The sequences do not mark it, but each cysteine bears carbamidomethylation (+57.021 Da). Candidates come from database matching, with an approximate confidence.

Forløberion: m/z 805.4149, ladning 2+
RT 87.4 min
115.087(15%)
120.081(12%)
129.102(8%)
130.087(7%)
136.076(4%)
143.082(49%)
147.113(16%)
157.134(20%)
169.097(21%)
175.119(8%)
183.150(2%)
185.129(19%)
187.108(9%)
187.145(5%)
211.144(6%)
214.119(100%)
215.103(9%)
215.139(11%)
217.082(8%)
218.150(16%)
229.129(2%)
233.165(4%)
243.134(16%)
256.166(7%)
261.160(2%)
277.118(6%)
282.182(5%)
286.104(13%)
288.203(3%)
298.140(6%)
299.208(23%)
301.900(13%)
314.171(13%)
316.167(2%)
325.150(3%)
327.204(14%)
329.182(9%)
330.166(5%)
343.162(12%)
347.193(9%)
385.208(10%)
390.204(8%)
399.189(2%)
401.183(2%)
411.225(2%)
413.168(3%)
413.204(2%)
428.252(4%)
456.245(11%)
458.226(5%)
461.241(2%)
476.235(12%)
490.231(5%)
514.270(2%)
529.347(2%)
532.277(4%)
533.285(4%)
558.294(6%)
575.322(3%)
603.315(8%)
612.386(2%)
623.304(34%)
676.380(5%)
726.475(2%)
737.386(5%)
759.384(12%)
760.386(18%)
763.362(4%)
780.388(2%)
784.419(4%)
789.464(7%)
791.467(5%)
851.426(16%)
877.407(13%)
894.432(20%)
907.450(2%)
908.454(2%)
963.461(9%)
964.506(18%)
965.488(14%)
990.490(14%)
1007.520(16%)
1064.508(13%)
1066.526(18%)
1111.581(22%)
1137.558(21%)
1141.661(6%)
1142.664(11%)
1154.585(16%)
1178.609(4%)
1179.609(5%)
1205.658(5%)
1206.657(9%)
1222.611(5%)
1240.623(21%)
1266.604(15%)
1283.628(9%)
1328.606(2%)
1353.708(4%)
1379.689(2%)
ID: AAALEFLNR[Deamidated]FEEAK
Conf.: 98%
Alternative assignments: none
PTMs: citrullination on R9
Error: +0.3 ppm
Explained intensity: 60%
Protein's organism: Homo sapiens
Ions assigned: a2 (115.087); Imm-F (120.081); y1-H2O (129.102); y1-NH3 (130.087); b2 (143.082); y1 (147.113); internal-AL-CO (157.134); internal-AL (185.129); b3 (214.119); internal-LE-CO (215.139); y2 (218.150); internal-FL-CO (233.165); internal-LE (243.134); internal-AAL (256.166); internal-FL (261.160); internal-EF (277.118); a4 (299.208); internal-ALE (314.171); b4 (327.204); y3-H2O (329.182); y3-NH3 (330.166); y3 (347.193); internal-AALE (385.208); internal-LEF (390.204); a5 (428.252); b5 (456.245); y4-H2O (458.226); internal-ALEF (461.241); y4 (476.235); a6 (575.322); b6 (603.315); y5 (623.304); y6-NH3 (763.362); y6 (780.388); y7-NH3 (877.407); y7 (894.432); y8-NH3 (990.490); y8 (1007.520); y9-NH3 (1137.558); y9 (1154.585); y10-NH3 (1266.604); y10 (1283.628); y11-NH3 (1379.689)

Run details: This sample is of Homo sapiens origin. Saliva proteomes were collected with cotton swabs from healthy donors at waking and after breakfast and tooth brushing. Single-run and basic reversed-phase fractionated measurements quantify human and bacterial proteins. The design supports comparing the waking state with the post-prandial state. Sample conditions: material: saliva; clinical group: healthy; fraction: 3. Enzyme used for proteolysis: trypsin. Fragmentation was carried out by HCD.